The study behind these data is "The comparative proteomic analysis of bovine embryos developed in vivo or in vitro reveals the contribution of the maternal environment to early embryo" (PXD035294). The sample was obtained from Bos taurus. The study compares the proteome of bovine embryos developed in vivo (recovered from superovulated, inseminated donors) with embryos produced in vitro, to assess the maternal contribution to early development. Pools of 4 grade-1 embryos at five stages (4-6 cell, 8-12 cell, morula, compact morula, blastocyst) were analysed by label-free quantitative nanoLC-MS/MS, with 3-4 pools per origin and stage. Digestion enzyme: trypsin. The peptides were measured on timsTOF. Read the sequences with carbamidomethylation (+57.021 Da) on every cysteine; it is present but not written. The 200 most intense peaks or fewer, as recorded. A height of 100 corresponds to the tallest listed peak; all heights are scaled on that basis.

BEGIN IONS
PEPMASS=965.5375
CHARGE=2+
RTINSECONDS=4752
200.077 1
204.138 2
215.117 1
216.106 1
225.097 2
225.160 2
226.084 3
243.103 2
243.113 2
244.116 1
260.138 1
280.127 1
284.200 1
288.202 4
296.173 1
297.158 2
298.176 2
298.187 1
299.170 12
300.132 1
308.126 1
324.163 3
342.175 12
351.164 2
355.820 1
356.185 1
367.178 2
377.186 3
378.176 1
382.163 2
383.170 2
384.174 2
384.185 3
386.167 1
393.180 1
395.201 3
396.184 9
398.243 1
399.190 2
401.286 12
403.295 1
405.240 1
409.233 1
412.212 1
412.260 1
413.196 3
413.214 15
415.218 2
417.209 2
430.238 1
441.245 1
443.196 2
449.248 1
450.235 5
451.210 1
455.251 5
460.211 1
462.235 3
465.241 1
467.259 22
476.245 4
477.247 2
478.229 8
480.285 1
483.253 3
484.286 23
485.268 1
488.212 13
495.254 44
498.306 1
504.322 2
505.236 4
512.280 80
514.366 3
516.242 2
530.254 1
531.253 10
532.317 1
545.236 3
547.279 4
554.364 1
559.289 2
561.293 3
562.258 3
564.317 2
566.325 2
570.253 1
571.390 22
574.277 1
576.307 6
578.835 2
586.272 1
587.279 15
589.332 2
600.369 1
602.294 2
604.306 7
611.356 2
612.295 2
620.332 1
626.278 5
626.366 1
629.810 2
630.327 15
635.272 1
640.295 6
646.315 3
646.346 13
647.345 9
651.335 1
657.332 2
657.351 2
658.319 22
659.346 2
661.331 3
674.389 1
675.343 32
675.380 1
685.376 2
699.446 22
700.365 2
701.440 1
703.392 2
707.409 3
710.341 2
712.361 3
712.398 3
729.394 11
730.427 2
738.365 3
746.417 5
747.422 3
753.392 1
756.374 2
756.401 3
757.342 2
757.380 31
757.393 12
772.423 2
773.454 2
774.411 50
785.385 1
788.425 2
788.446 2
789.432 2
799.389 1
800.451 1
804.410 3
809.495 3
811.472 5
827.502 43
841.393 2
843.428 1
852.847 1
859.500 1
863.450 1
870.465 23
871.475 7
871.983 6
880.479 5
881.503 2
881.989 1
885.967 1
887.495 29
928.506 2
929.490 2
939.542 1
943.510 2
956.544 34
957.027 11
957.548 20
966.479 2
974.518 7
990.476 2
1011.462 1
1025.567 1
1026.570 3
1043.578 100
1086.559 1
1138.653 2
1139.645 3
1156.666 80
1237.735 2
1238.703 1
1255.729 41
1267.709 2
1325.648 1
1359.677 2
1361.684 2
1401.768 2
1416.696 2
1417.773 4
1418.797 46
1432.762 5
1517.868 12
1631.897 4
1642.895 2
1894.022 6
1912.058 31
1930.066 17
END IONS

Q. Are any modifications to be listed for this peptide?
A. No modification to report.

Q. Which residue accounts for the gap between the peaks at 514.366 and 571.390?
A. Observed 57.024, residue mass 57.021, matched to glycine (G).

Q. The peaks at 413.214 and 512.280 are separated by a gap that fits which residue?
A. The match is valine (V): gap 99.066, residue mass 99.068.

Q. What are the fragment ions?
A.
288.202: y2
401.286: y3
514.366: y4
571.390: y5
699.446: y6
827.502: y7
956.544: y8
1043.578: y9
1156.666: y10
578.835: y10(2+)
1255.729: y11
1418.797: y12
1517.868: y13
1631.897: y14
880.479: y15(2+)
299.170: b3
413.214: b4
512.280: b5
675.343: b6
774.411: b7
887.495: b8
974.518: b9
1359.677: b12
1416.696: b13
1642.895: b15
554.364: y5-NH3
1025.567: y9-H2O
1138.653: y10-H2O
1139.645: y10-NH3
1237.735: y11-H2O
1238.703: y11-NH3
1401.768: y12-NH3
928.506: y16-NH3(2+)
395.201: b4-H2O
396.184: b4-NH3
495.254: b5-NH3
657.332: b6-H2O
658.319: b6-NH3
756.401: b7-H2O
757.393: b7-NH3
870.465: b8-NH3
484.286: a5
647.345: a6
746.417: a7
859.500: a8
957.027: parent-NH3(2+)
1930.066: parent
342.175: internal QNV
386.167: internal EQQ
476.245: internal NVYV
505.236: internal QNVY
477.247: internal NVYV M+1
747.422: a7 M+1
871.475: b8-NH3 M+1
957.548: y8 M+1

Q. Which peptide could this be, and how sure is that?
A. GIQNVYVLSEQQGLLLR
Confidence: 0.99
Alternatives: none in contention